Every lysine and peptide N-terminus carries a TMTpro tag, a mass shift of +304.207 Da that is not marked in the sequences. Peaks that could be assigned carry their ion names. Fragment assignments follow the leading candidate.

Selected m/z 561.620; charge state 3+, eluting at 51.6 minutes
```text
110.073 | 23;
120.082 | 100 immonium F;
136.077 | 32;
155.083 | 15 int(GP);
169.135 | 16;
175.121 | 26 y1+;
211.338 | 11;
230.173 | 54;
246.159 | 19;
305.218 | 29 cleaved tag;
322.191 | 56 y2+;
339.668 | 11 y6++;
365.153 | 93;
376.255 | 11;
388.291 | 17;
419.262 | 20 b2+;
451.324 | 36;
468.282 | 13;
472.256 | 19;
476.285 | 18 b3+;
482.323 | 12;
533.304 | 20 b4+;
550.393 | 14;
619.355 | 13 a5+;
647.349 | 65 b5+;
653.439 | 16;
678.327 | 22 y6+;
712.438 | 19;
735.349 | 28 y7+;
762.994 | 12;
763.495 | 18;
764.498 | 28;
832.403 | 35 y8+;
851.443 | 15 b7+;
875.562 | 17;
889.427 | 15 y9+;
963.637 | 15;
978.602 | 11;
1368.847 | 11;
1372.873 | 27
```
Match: GGGGNFGPGPGSN[+0.9840]FR, probability 98%
Elemental formula: C67[13C]7H108N20[15N]2O23 | Monoisotopic mass: 1681.8133 Da | Matched intensity: 47% | Backbone bonds with an ion: 10 of 14 | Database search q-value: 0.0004 | Neutral mass: 1681.838 Da | Order taken from the database: G1-G2, P10-N13

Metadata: The biological material was derived from Mus musculus. Conditions of this sample: material: whole brain. For digestion, trypsin was used. Fragmentation: HCD; instrument: Q Exactive HF-X.